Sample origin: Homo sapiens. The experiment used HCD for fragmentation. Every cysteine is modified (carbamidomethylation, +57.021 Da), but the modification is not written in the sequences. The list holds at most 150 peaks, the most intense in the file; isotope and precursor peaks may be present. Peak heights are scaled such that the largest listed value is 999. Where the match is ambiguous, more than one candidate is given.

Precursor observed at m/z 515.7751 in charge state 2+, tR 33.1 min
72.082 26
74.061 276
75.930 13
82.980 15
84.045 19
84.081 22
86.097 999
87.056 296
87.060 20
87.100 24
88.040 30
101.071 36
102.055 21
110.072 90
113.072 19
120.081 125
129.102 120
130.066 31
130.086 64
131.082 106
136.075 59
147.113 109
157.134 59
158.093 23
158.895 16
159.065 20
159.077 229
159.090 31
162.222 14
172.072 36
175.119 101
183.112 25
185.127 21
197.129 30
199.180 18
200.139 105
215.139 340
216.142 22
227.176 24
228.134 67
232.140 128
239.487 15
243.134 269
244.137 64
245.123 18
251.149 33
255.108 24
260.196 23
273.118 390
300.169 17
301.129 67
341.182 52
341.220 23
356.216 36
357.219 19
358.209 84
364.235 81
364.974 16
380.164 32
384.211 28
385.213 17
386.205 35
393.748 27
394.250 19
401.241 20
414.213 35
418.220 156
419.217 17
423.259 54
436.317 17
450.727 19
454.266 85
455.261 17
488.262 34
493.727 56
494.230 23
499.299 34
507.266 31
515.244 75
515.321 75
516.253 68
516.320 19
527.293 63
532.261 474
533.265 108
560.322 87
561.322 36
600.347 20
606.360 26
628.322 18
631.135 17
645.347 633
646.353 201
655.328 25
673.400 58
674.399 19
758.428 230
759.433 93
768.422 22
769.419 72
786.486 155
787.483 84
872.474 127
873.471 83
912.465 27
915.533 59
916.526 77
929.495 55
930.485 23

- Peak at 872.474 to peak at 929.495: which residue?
  Subtraction gives 57.021, which matches the residue mass of glycine (G) (57.021).

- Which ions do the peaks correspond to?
  175.12 is y1, 232.14 is y2, 418.22 is y3, 532.26 is y4, 645.35 is y5, 758.43 is y6, 872.47 is y7, 929.50 is y8, 159.08 is b2, 273.12 is b3, 386.21 is b4, 158.09 is y1-NH3, 628.32 is y5-NH3, 912.47 is y8-NH3, 255.11 is b3-H2O, 74.06 is a1, 131.08 is a2, 245.12 is a3, 358.21 is a4, 507.27 is p-NH3 2+, 172.07 is internal GN, 199.18 is internal LL-CO, 200.14 is internal NL-CO, 227.18 is internal LL, 228.13 is internal NL, 301.13 is internal NW, 341.22 is internal NLL, 414.21 is internal LNW, 455.26 is internal NLLN, 86.10 is Imm-L/I, 87.06 is Imm-N, 159.09 is Imm-W, 87.10 is Imm-L/I isotope, 533.27 is y4 isotope, 646.35 is y5 isotope, 759.43 is y6 isotope, 873.47 is y7 isotope

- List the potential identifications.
  1. TGNLLNWGR - 0.99

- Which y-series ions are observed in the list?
  y1, y2, y3, y4, y5, y6, y7 and y8.

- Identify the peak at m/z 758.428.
  m/z 758.428, ion y6, the last 6 residues (LLNWGR), charge 1+.

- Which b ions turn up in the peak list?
  b2, b3 and b4.